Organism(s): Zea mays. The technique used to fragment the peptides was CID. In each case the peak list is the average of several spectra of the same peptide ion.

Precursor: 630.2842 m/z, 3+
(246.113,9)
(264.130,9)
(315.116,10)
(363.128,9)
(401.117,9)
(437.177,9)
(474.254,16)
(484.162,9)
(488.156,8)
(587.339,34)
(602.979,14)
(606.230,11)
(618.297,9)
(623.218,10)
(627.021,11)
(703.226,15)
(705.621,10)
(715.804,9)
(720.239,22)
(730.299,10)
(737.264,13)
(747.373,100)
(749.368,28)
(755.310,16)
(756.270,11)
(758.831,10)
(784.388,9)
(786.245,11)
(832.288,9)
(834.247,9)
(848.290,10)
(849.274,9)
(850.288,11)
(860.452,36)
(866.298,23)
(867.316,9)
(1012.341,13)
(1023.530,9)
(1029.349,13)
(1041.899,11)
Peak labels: int YIC[+57.0215] at 437.177, y(5) at 474.254, int EDEN at 488.156, y(6) at 587.339, b(6)-H2O at 720.239, y(7) at 747.373, b(7)-H2O at 848.290, b(7)-NH3 at 849.274, y(8) at 860.452, b(7) at 866.298, b(7) iso1 at 867.316, b(8)-NH3 at 1012.341, y(9) at 1023.530, b(8) at 1029.349
Potential peptides:
1. YEDENSQYIC[+57.0215]IGAAQK (90%)
Modifications: carbamidomethylation on C10
Formula: C80H121N21O30S
Theoretical neutral mass: 1887.8309 Da
Matched intensity: 52%